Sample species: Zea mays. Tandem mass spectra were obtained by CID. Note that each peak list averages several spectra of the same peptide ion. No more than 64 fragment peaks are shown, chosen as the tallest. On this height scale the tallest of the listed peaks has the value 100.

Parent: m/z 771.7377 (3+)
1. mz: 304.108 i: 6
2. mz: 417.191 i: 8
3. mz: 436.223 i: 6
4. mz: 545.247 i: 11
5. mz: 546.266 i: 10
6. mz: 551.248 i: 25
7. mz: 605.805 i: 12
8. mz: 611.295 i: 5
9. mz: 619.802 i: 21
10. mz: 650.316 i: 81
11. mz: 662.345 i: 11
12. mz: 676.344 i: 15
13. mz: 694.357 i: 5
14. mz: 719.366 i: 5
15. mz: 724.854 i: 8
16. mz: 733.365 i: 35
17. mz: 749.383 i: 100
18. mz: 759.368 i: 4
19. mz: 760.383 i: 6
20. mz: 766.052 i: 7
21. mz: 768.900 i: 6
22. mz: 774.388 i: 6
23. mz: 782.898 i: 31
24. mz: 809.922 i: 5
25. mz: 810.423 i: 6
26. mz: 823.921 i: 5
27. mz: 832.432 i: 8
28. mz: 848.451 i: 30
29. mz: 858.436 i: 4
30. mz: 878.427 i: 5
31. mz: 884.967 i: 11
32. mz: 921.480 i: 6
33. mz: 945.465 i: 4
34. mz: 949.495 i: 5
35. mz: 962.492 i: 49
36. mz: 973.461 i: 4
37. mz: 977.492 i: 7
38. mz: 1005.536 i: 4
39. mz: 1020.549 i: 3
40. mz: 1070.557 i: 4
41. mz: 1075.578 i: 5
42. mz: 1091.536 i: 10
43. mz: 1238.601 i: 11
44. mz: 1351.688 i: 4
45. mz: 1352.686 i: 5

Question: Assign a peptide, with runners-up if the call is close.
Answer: SSELQPHVVNFLNVVVDNFR (0.99)

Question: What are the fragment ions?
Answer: y3 +NFR = 436.223, y4 +D = 551.248, y5 +V = 650.316, y6 +V = 749.383, y7 +V = 848.451, y8 +N = 962.492, y9 +L = 1075.578, y15(2+) = 884.967, y17(2+) +LQ = 1005.536, b3 +SSE = 304.108, b4 +L = 417.191, b5 +Q = 545.247, b8 +PHV = 878.427, b9 +V = 977.492, b10 +N = 1091.536, b10(2+) = 546.266, b11 +F = 1238.601, b11(2+) = 619.802, b12 +L = 1351.688, b12(2+) = 676.344, b13(2+) +N = 733.365, b14(2+) +V = 782.898, b15(2+) +V = 832.432, y8-17 = 945.465, b11-17(2+) = 611.295, b13-17(2+) = 724.854, b14-17(2+) = 774.388, b15-17(2+) = 823.921, a9 = 949.495, precursor-17(3+) = 766.052, internal PHVVNF = 694.357, b12 13C = 1352.686

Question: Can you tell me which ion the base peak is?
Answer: m/z 749.383 is due to y6, that is, the last 6 residues (VVDNFR), charge 1+.